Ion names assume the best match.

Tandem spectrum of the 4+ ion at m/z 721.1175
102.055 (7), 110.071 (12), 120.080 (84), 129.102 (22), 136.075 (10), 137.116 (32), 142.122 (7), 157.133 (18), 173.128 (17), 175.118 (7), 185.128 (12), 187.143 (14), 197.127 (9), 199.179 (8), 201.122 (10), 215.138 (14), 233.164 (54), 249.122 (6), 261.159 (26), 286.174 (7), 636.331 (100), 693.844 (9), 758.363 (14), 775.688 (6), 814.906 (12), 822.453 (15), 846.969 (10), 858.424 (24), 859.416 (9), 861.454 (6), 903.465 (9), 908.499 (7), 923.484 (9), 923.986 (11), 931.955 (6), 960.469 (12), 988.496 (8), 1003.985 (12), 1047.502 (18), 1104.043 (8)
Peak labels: 175.118 is y1+ +R, 636.331 is y10++, 693.844 is y11++ +D, 758.363 is y12++ +E, 814.906 is y13++ +L, 858.424 is y14++ +S, 931.955 is y15++ +F, 960.469 is y16++ +G, 1003.985 is y17++ +S, 1047.502 is y18++ +S, 1104.043 is y19++ +L, 261.159 is b2+ +LF, 233.164 is a2+, 157.133 is internal AL-CO, 173.128 is internal LS-CO, 185.128 is internal AL, 201.122 is internal LS, 286.174 is internal TAL, 102.055 is immonium E, 110.071 is immonium H, 120.080 is immonium F, 136.075 is immonium Y
What it could be:
- LFETALLSSGFSLEDPQTHSNRIYR, probability 0.99
Precursor mass error: +0.1 ppm
Intensity explained: 70%
Cleavages seen: 12 of 24
Source protein: Heat shock protein HSP 90-beta (HSP90AB1, P08238)
Residues whose order the peaks leave open: L1-F2, E3-L6, P16-Y24

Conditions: Sample source (organism): Homo sapiens. For these spectra the fragmentation method was HCD.